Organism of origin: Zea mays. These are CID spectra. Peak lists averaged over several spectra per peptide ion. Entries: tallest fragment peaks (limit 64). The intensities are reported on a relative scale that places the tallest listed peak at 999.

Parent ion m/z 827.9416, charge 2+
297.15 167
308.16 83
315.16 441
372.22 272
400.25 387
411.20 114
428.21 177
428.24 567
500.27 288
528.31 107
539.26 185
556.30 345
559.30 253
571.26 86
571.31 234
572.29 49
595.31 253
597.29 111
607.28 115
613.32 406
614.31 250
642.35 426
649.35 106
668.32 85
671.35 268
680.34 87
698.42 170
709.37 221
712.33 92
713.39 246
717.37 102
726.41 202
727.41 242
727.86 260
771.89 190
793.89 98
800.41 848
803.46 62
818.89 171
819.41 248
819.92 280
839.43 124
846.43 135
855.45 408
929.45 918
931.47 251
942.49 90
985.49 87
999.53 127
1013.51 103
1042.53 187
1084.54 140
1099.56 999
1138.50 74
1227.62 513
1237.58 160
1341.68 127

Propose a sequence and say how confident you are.
LSNIQGLESAAAQQPK
Assignment confidence: very strong, 99%
Also possible: n/a

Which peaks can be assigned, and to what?
297.15 b3-H2O, 315.16 b3, 372.22 y3, 400.25 a4, 428.21 QGLE internal, 428.24 b4, 500.27 y4, 528.31 a5, 539.26 b5-NH3, 556.30 b5, 571.31 y5, 595.31 b6-H2O, 613.32 b6, 614.31 y12^2, 642.35 y6, 698.42 a7, 709.37 b7-NH3, 713.39 y7, 726.41 b7, 727.86 y14^2, 800.41 y8, 819.41 parent-NH3^2, 819.92 parent-NH3^2 isotope, 855.45 b8, 929.45 y9, 942.49 b9, 1013.51 b10, 1042.53 y10, 1084.54 b11, 1099.56 y11, 1227.62 y12

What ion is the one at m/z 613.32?
m/z 613.32 is identified as b6, representing the first 6 residues (LSNIQG), charge 1+.